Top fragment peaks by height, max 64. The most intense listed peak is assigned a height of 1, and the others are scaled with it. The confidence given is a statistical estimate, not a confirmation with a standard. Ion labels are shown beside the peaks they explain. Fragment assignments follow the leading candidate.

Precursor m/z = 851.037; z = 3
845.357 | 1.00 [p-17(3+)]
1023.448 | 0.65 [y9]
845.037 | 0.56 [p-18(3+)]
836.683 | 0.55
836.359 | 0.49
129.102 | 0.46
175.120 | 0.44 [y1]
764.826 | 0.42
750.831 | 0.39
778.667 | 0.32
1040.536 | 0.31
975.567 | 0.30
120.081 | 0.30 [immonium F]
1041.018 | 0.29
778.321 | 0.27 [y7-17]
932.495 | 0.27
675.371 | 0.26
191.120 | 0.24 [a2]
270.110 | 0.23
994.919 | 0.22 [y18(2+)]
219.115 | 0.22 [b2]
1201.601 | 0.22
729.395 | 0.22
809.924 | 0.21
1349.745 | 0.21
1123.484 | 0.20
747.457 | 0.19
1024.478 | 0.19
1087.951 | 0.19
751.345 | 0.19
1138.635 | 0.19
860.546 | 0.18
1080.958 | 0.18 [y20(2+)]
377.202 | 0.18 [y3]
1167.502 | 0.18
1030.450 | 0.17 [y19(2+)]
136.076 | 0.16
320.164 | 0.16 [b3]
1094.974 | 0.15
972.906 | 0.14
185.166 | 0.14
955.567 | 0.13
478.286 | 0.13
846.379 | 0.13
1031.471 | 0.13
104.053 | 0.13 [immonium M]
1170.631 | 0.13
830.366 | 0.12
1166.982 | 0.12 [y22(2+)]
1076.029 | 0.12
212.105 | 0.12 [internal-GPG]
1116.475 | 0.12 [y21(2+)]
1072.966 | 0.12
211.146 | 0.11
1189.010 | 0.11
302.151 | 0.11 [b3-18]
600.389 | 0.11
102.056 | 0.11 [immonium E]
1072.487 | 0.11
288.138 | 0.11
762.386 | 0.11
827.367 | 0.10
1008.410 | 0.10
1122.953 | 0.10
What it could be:
1. AFTATAGPGNTLMQEPMSMAEAMR with a potassium ion in place of a proton (+37.956 Da); the site is not settled - toss-up

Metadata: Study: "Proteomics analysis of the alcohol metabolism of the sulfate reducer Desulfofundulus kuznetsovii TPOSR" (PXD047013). Source species: Desulfofundulus sp. TPOSR. The digesting enzyme was trypsin. MS/MS on Orbitrap Exploris 480, fragmentation by HCD.